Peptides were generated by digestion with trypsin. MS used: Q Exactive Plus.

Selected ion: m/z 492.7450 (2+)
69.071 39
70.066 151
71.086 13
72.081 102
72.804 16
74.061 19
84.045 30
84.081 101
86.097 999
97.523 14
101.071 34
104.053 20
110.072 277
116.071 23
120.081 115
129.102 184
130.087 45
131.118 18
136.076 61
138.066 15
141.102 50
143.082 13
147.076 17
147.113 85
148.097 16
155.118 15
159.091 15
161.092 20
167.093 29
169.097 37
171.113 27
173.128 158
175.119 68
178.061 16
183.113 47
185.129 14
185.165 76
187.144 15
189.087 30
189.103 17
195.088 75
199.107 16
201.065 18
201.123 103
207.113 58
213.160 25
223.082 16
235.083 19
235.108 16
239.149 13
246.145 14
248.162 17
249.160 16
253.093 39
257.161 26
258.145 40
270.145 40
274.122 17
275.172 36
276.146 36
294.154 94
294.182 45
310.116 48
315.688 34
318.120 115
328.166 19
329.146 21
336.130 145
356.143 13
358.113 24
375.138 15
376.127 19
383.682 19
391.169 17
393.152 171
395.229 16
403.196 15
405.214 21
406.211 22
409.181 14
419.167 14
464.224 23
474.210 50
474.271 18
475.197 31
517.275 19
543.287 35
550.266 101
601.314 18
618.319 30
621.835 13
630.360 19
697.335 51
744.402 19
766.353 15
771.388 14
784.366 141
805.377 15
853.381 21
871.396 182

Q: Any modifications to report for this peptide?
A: The answer is no.

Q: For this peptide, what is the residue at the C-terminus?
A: K, lysine.

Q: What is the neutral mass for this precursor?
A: Neutral mass: 983.475 Da; formula: (m/z − 1.00728) × 2.

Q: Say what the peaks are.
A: 84.045 is imm(Q-NH3), 84.081 is imm(K-NH3), 86.097 is imm(L/I), 101.071 is imm(Q), 104.053 is imm(M), 120.081 is imm(F), 129.102 is y1-H2O, 130.087 is y1-NH3, 147.113 is y1, 173.128 is a2, 183.113 is b2-H2O, 201.123 is b2, 207.113 is int SF-CO, 235.108 is int SF, 257.161 is y2-H2O, 258.145 is y2-NH3, 270.145 is b3-H2O, 275.172 is y2, 383.682 is y7-H2O^2, 406.211 is y3, 550.266 is y5, 697.335 is y6, 766.353 is y7-H2O, 784.366 is y7, 853.381 is y8-H2O, 871.396 is y8

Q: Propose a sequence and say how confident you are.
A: ISSFGSMQK (very strong)

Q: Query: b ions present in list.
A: b2.